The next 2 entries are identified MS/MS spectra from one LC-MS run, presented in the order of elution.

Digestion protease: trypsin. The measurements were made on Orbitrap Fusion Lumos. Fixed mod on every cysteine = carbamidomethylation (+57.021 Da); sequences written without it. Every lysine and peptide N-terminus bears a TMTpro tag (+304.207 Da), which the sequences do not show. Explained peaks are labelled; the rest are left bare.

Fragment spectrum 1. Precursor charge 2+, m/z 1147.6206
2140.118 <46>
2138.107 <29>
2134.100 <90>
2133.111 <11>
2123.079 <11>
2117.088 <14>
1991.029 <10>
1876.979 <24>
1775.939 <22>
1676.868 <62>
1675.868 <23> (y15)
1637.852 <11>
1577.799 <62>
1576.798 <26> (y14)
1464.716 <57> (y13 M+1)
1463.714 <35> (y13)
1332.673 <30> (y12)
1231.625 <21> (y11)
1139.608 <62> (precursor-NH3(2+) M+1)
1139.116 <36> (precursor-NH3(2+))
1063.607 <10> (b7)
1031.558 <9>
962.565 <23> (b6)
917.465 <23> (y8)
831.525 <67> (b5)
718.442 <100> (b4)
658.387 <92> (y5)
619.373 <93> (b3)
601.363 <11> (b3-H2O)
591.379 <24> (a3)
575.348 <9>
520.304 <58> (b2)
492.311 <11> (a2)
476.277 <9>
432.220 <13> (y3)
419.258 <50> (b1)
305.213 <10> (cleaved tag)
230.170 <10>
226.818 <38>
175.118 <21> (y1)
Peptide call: NTVVIMTSNLGSDLIQER (very high, 99%)
Intensity explained: 66%

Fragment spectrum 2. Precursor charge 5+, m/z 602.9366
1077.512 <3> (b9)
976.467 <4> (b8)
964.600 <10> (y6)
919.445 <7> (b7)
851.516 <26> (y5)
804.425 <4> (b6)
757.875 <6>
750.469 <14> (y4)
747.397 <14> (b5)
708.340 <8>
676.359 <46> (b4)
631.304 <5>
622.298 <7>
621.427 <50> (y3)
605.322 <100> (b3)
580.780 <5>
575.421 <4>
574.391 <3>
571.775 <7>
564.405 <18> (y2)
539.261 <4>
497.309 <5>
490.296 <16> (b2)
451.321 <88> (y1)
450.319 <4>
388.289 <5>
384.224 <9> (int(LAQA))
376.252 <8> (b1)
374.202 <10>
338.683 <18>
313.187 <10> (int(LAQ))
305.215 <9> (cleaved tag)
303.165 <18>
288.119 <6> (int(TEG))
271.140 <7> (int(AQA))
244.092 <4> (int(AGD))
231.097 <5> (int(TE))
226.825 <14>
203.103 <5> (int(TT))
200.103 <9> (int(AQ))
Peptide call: ANDAAGDGTTTATVLAQAIITEGLK (very high, 99%)
Intensity explained: 79%